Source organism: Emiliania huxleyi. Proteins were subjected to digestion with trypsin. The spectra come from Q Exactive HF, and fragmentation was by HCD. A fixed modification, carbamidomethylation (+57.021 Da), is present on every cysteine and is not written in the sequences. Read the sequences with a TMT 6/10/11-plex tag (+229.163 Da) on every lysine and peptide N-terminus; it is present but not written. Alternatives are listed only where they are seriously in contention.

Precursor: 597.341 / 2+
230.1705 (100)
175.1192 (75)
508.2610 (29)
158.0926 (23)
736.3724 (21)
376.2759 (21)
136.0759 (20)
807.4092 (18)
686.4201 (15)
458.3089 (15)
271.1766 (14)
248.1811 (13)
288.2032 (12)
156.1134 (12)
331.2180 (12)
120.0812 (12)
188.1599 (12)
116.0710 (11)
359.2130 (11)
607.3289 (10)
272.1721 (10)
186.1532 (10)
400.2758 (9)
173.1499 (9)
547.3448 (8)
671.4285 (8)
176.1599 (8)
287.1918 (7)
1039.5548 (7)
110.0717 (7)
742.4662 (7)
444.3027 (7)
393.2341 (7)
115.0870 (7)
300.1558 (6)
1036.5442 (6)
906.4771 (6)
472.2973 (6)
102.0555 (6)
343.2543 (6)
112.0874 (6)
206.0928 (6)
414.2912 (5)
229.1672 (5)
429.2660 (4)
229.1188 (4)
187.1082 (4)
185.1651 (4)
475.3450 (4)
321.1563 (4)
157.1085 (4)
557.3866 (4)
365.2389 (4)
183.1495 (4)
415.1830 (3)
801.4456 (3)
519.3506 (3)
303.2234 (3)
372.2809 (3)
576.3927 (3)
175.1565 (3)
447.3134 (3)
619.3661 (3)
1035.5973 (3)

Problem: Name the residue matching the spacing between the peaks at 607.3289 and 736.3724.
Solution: The gap equals 129.0435 and corresponds to glutamate (E), which has a residue mass of 129.0426.

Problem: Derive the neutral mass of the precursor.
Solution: From (m/z − 1.00728) × 2 we get 1192.667 Da.

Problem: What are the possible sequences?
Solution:
* YDVEAVLR, probability 99%

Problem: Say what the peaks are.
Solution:
y1 175.1192
y2 288.2032
y4 458.3089
y6 686.4201
y7 801.4456
b1 393.2341
b2 508.2610
b3 607.3289
b4 736.3724
b5 807.4092
b6 906.4771
y1-H2O 157.1085
y1-NH3 158.0926
y2-NH3 271.1766
a1 365.2389
internal VEA 300.1558
internal DVEA 415.1830
imm. E 102.0555
imm. R-NH3 112.0874
imm. Y 136.0759
intact tag 230.1705

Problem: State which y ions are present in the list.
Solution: y1, y2, y4, y6 and y7.

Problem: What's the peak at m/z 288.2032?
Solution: The annotation at m/z 288.2032 is y2, which stands for the last 2 residues (LR), charge 1+.

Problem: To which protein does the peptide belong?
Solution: Ferredoxin-sulfite reductase (SIR1, R1BJR7), residues 516 to 523; number of other genes with the same peptide: 2.